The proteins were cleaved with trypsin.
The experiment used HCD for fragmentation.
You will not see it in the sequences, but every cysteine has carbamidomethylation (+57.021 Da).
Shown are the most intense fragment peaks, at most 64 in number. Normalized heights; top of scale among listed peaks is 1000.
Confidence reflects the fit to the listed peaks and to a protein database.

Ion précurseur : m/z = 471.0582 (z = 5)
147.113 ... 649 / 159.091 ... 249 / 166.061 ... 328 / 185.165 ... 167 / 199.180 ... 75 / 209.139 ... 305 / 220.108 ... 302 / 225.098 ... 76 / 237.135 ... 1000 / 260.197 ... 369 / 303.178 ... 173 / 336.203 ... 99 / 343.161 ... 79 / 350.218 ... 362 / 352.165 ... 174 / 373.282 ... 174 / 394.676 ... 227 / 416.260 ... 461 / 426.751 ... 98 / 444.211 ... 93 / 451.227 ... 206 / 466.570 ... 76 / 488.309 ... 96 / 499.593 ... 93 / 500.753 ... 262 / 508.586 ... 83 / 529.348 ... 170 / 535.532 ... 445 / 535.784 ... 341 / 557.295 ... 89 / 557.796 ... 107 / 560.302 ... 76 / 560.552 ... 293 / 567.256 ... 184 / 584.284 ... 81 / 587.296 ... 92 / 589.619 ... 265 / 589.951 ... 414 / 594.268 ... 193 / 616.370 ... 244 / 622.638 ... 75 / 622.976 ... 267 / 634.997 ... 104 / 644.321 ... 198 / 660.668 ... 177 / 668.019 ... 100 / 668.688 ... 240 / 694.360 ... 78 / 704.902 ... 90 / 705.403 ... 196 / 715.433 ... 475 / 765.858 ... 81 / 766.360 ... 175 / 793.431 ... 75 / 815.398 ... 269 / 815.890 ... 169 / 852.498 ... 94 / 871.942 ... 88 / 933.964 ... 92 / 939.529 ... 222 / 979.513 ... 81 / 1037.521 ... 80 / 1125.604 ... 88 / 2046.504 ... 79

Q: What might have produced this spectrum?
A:
1. IVHVDNAGHGLLWSHVQDILK (99%)

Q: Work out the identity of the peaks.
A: y1 (147.113); W immonium (159.091); a2 (185.165); y2 (260.197); VHV internal (336.203); VQD internal (343.161); b3 (350.218); HVD internal (352.165); y3 (373.282); y7++ (426.751); y4 (488.309); b10++ (500.753); b11++ (557.295); b11++ 13C (557.796); y5 (616.370); y17+++ (634.997); y18+++ (668.019); y12++ (704.902); y6 (715.433); y14-NH3++ (793.431); y7 (852.498); y8 (939.529); y9 (1125.604)

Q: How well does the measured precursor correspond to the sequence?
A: By calculation the m/z is 471.0582, which means an error of 0.0 ppm.

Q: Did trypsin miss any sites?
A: None present.